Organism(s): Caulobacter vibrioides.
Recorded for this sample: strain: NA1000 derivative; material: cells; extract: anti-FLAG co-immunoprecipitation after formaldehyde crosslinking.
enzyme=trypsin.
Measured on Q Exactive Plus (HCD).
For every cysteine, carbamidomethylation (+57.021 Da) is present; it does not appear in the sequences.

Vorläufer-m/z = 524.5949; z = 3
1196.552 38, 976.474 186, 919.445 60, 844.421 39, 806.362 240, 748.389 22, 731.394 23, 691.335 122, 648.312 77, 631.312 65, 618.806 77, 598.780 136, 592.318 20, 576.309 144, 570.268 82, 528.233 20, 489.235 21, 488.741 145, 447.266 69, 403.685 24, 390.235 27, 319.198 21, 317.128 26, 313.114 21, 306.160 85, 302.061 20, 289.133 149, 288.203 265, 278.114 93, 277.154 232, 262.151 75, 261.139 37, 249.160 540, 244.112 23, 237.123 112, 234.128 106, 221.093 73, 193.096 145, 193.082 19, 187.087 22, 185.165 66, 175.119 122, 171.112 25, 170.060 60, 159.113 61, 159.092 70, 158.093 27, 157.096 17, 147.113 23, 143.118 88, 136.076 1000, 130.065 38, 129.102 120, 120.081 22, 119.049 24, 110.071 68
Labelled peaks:
175.119  y1
262.151  y2
447.266  y4
576.309  y5
691.335  y6
806.362  y7
403.685  y7^2
919.445  y8
976.474  y9
488.741  y9^2
570.268  y10^2
1196.552  y11
598.780  y11^2
648.312  y12^2
277.154  b2
158.093  y1-NH3
249.160  a2
129.102  internal VG-CO
143.118  internal GL-CO
157.096  internal VG
171.112  internal GL
193.096  internal GY-CO
221.093  internal GY
278.114  internal GYG
136.076  immonium Y
Proposed peptide: YLVGYGLDDEGKSR
Confidence in the match: 99%
Not ruled out: none found
Modified residues: none | Calculated monoisotopic mass: 1570.7627 Da | Explained intensity: 70% | Taxon: Caulobacter vibrioides | Residues the ladder does not order: Y1-L2, G11-K12